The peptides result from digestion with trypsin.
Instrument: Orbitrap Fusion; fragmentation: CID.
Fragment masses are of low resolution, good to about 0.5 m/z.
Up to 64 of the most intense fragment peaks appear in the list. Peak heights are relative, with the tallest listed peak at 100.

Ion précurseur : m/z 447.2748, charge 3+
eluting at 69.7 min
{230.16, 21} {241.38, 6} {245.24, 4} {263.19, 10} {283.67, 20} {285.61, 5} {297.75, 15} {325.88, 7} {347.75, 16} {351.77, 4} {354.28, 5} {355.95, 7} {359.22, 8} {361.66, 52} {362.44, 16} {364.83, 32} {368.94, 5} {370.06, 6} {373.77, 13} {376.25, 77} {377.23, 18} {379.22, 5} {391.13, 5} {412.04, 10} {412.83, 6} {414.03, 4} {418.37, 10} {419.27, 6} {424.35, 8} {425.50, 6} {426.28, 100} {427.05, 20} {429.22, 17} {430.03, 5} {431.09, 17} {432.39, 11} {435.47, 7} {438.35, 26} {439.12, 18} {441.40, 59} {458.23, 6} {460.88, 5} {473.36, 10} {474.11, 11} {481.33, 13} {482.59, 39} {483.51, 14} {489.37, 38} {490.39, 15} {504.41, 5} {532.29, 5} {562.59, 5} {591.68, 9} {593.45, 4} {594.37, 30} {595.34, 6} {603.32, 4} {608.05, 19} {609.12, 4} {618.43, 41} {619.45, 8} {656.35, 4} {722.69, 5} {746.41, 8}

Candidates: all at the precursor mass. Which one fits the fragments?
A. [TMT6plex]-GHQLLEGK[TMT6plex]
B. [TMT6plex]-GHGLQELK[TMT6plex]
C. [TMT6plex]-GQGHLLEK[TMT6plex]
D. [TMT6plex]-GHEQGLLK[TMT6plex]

B fits best.

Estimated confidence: firm
Identified fragments: b6(2+) 426.28, y1 376.25, prec-H2O(3+) 441.40, b5(2+) 361.66, y3 618.43, b7(2+) 482.59, y2 489.37, b4 594.37, y1 iso1 377.23, y2 iso1 490.39, b4(2+) 297.75, b3 481.33, y4(2+) 373.77, b2 424.35, y3 iso1 619.45, y1-NH3 359.22, y4 746.41, b4 iso1 595.34